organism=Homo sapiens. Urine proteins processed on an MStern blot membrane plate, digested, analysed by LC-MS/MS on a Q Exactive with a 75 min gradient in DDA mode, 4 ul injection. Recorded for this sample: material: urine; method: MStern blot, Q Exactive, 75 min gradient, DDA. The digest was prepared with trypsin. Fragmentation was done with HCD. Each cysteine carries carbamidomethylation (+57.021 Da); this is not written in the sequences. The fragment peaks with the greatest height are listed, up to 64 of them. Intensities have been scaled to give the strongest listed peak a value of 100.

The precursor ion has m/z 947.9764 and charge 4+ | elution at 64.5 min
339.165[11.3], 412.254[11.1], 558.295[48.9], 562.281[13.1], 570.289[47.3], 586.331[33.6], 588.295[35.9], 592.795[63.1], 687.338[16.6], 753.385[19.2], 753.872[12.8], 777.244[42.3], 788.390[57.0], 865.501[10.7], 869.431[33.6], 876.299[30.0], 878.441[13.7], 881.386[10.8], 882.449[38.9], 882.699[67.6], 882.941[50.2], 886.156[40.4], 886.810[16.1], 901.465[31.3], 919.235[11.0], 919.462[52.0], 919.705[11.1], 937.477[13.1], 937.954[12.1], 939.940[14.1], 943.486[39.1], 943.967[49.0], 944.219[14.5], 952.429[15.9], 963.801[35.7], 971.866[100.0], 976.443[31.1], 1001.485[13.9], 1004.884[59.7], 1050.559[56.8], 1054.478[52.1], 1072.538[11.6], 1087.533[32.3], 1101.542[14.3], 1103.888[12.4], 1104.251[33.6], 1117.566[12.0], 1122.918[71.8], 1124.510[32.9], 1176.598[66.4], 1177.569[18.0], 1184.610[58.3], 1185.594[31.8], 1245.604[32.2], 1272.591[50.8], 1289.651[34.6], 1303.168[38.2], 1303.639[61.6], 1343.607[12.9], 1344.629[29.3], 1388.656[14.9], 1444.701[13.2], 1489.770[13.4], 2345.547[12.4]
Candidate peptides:
- DFCGCHVAWSGSQLRLPRPLPAVPGELTEATPNR: 0.90
Modifications: only the fixed ones; Formula: C165H258N50O49S2; Share of listed intensity explained: 46%; Protein match: Alpha-N-acetylglucosaminidase (NAGLU, P54802); Taxon: Homo sapiens; Neutral mass: 3787.876 Da
Labelled peaks: 558.295 (y5), 592.795 (y11++), 687.338 (y6), 777.244 (b6), 788.390 (y7), 876.299 (b7), 881.386 (b15++), 882.449 (y32++++), 882.699 (y32++++ M+1), 886.156 (y25+++), 901.465 (y8), 943.486 (precursor-H2O++++), 971.866 (y27+++), 1004.884 (y28+++), 1050.559 (y29+++), 1087.533 (y10), 1101.542 (b30+++), 1122.918 (y31+++), 1184.610 (y11), 1303.168 (b23++), 1444.701 (b26++)